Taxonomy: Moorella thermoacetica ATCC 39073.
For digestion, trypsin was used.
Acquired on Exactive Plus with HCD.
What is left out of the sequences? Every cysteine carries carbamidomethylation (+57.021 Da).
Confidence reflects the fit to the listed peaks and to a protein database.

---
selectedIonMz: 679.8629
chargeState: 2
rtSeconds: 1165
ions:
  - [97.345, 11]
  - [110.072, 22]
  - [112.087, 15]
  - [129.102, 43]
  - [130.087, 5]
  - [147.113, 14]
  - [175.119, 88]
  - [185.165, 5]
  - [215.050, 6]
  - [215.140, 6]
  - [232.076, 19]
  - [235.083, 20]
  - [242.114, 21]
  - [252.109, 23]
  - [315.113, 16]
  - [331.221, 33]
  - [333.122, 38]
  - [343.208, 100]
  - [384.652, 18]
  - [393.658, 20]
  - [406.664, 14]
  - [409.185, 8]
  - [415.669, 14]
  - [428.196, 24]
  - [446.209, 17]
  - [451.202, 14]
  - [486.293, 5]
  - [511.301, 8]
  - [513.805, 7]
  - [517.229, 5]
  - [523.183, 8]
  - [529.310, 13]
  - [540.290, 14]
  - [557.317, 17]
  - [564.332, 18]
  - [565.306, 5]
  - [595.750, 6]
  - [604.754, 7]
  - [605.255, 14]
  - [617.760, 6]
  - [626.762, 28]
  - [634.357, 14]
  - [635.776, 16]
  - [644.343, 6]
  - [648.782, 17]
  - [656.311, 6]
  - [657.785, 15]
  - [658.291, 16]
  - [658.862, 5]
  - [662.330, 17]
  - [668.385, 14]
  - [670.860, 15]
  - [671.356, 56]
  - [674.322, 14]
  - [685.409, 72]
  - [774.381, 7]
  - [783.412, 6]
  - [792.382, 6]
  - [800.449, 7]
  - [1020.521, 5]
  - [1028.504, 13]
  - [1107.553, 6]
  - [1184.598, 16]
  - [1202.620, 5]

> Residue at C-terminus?
That is arginine (R).

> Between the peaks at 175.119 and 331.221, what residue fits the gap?
It works out to 156.102, which fits arginine (R) (residue mass 156.101).

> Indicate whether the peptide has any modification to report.
Modifications to report: none.

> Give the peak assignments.
| m/z | ion |
|---|---|
| 112.087 | imm R-NH3 |
| 175.119 | y1 |
| 215.140 | TI internal |
| 232.076 | b2 |
| 315.113 | b3-H2O |
| 331.221 | y2 |
| 333.122 | b3 |
| 343.208 | y5(2+) |
| 428.196 | b4-H2O |
| 446.209 | b4 |
| 511.301 | KPER internal |
| 513.805 | y8(2+) |
| 540.290 | y4-NH3 |
| 557.317 | y4 |
| 564.332 | y9(2+) |
| 644.343 | y10(2+) |
| 656.311 | b6-H2O |
| 668.385 | y5-NH3 |
| 670.860 | prec-H2O(2+) |
| 671.356 | prec-NH3(2+) |
| 674.322 | b6 |
| 685.409 | y5 |
| 783.412 | y6-NH3 |
| 800.449 | y6 |
| 1028.504 | b9 |
| 1184.598 | b10 |

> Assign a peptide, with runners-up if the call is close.
ACTILDKPERR
Chance of being right: 99%

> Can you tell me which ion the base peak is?
It is y5(2+) at m/z 343.208: the last 5 residues (KPERR), charge 2+.

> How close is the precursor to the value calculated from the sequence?
theoretical_mz=679.8641; error=-1.7 ppm.